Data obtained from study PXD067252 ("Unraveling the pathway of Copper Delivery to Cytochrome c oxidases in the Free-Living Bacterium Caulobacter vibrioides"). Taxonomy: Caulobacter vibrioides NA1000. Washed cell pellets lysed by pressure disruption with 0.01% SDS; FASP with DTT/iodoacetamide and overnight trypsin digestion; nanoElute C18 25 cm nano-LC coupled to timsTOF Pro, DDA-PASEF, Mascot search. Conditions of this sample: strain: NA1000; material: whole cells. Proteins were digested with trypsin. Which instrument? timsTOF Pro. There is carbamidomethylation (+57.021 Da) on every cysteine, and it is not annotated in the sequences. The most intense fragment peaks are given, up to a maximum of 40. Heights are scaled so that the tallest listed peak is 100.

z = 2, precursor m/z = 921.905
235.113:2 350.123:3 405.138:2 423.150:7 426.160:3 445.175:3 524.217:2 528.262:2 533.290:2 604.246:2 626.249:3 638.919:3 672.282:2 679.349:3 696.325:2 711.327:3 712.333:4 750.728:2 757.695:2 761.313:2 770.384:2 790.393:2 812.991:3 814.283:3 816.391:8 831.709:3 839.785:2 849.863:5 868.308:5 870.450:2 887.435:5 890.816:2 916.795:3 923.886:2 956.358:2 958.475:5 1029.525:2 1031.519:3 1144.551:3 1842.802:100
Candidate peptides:
1) SGYDFEDAAAHEEFVR, 99%
PTMs: none
Calculated mass: 1841.7857 Da
Intensity explained: 21%
Backbone bonds with an ion: 8 of 15
Source protein: Cold shock protein cspD (cspD, A0A0H3C7D5)
Protein positions: 2-17
Marked peaks: y5 = 679.349 | y6 = 816.391 | y7 = 887.435 | y8 = 958.475 | y9 = 1029.525 | y10 = 1144.551 | y14^2 = 849.863 | b4 = 423.150 | b7 = 814.283 | b9 = 956.358 | b4-H2O = 405.138